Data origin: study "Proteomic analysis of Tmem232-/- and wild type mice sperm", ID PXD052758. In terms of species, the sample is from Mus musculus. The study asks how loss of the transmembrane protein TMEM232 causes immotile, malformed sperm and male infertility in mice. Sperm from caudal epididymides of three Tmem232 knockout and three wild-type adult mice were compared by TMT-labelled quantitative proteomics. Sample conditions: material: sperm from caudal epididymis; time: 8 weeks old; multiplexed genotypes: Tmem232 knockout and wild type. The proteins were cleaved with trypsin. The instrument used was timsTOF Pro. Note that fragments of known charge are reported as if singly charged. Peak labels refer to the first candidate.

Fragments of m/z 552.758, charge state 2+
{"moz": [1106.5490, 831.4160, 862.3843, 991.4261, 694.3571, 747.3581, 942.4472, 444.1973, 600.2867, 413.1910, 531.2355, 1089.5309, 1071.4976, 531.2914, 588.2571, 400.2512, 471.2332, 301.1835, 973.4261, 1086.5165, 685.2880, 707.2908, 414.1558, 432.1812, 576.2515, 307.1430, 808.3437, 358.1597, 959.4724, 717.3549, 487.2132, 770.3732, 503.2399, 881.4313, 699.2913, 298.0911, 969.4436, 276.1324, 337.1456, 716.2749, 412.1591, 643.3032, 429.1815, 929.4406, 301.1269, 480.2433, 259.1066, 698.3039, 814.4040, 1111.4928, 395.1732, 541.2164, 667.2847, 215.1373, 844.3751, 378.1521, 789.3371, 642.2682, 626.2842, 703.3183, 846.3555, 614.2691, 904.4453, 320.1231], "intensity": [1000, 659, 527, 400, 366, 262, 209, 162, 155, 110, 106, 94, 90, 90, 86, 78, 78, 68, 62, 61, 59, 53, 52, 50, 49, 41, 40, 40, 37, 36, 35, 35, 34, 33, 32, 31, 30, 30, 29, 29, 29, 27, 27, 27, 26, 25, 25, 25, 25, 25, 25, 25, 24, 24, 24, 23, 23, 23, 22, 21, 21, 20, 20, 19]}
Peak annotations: 862.3843 y7 | 991.4261 y8 | 747.3581 y6 | 444.1973 y3 | 600.2867 y5 | 307.1430 y2 | 358.1597 b3 | 487.2132 b4-18 | 643.3032 b6-18 | 215.1373 a2 | 844.3751 y7-18 | 320.1231 internal DFG
First choice: IEDFGVHC[+57.0215]K, 0.99
Modified residues: carbamidomethylation on C8
Molecular formula: C48H73N13O15S
Intensity explained: 29%
Bond coverage: 6 of 8
Protein match: COP9 signalosome complex subunit 5 (Cops5, O35864)
Residues: 211-219
Species: Mus musculus
Observed mass: 1103.501 Da